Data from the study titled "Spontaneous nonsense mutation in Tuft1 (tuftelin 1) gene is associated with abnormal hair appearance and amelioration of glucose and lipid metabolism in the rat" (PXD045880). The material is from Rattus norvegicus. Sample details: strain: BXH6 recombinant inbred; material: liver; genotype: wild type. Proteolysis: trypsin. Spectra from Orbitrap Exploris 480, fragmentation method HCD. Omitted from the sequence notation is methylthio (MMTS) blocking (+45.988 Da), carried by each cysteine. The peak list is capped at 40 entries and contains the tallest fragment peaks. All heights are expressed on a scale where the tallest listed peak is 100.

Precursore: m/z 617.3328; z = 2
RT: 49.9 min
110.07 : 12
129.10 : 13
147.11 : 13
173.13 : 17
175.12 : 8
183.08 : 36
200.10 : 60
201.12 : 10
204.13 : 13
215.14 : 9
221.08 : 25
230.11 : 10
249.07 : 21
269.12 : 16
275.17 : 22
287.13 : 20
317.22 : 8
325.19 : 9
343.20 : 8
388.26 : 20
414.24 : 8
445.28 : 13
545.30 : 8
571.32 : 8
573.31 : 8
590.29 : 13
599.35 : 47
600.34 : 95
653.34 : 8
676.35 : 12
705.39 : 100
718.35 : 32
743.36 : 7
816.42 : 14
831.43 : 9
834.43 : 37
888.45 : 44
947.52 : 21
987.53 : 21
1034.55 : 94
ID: AQSLEPYGAGLK
Estimated confidence: 99%
Other candidates: none close
PTMs: none
Elemental formula: C55H88N14O18
Calculated monoisotopic mass: 1232.6401 Da
Precursor error: +8.9 ppm
Bond coverage: 8 of 11
Observed mass: 1232.651 Da
Order taken from the database: A1-Q2, P6-Y7, G10-L11
Matched peaks:
147.11 y1
317.22 y3
388.26 y4
445.28 y5
705.39 y7
834.43 y8
947.52 y9
1034.55 y10
200.10 b2
287.13 b3
129.10 y1-H2O
816.42 y8-H2O
183.08 b2-NH3
269.12 b3-H2O
173.13 int(SL-CO)
201.12 int(SL)